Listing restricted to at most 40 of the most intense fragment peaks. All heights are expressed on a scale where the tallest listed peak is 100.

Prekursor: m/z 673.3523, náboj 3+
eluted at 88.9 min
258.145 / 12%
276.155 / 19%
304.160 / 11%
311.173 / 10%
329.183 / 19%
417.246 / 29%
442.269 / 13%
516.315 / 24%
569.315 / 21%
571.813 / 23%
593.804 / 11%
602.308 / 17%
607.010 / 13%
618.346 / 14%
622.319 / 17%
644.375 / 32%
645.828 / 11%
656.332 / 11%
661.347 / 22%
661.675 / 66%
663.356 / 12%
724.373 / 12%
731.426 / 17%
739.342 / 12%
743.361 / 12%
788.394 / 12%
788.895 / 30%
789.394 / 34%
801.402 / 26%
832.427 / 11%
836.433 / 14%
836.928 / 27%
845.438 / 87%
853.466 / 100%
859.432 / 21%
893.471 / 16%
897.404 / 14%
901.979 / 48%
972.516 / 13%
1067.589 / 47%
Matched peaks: 304.160 (y2 +ER) | 417.246 (y3 +I) | 516.315 (y4 +V) | 644.375 (y5 +Q) | 832.427 (y7 +GM) | 602.308 (y10^2 +KEN) | 724.373 (y12^2 +LM) | 788.895 (y13^2 +E) | 845.438 (y14^2 +I) | 901.979 (y15^2 +I) | 329.183 (b3 +NTI) | 442.269 (b4 +I) | 593.804 (b10^2) | 622.319 (b11^2 +G) | 801.402 (b14^2 +MQV) | 836.433 (y14-H2O^2) | 836.928 (y14-NH3^2) | 893.471 (y15-NH3^2) | 311.173 (b3-H2O) | 743.361 (b13-NH3^2) | 258.145 (internal-KE) | 789.394 (y13^2 iso1)
Peptide call: NTIIELMKENGMQVIER
How sure: almost certain, 99%
Elemental formula: C85H148N24O28S2
Precursor mass error: +0.7 ppm
Intensity explained: 53%
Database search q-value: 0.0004
Neutral mass: 2017.035 Da

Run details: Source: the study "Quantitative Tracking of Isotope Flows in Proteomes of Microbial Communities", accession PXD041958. The study develops a proteomic stable isotope probing method that identifies and quantifies 15N incorporation into thousands of proteins from microbial community samples. It was validated with acid mine drainage biofilm standards of known 15N enrichment and then used to follow 15N flow from established into regrowing biofilms over time. These runs are repeat injections of one dynamic SIP sample at the first time point. The digestion used trypsin. How were the spectra acquired? On LTQ Orbitrap Velos, using CID.